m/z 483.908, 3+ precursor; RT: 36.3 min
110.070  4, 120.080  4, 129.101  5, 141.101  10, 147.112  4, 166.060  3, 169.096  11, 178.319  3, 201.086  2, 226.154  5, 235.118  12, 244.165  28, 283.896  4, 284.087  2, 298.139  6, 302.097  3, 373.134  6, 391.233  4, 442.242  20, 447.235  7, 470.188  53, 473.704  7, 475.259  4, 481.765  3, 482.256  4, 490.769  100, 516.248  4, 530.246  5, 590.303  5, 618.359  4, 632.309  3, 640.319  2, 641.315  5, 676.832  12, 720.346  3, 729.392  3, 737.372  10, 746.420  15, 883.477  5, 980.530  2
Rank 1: PAEGDPHQNLFPK
ID confidence: firm, 99%
Formula: C65H96N18O20
Monoisotopic mass: 1448.7048 Da
Bond coverage: 11 of 12
Precursor neutral mass: 1448.702 Da
Peak identities:
110.070 H immonium
120.080 F immonium
129.101 y1-H2O
141.101 a2
147.112 y1
169.096 b2
201.086 AE internal
226.154 y2-H2O
235.118 PH internal
244.165 y2
284.087 EGD-H2O internal
298.139 b3
302.097 EGD internal
373.134 AEGD internal
391.233 y3
442.242 y7²⁺
470.188 b5
473.704 b9²⁺
482.256 y8-NH3²⁺
490.769 y8²⁺
530.246 b10²⁺
590.303 PHQNL internal
618.359 y5
632.309 y11-H2O²⁺
641.315 y11²⁺
676.832 y12²⁺
729.392 y6-NH3
737.372 PHQNLF internal
746.420 y6
883.477 y7
980.530 y8

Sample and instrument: The study's record names Yarrowia lipolytica and Rhodotorula toruloides. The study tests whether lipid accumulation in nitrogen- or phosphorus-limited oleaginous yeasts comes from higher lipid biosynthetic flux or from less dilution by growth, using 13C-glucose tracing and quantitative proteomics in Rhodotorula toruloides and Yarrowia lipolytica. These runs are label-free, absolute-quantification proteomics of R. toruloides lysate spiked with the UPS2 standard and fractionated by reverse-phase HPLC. Sample conditions: strain: IFO0880; material: cells; method: label-free data-dependent acquisition, Orbitrap Fusion Lumos. The protein sample was treated with trypsin for digestion. The fragments were produced by HCD.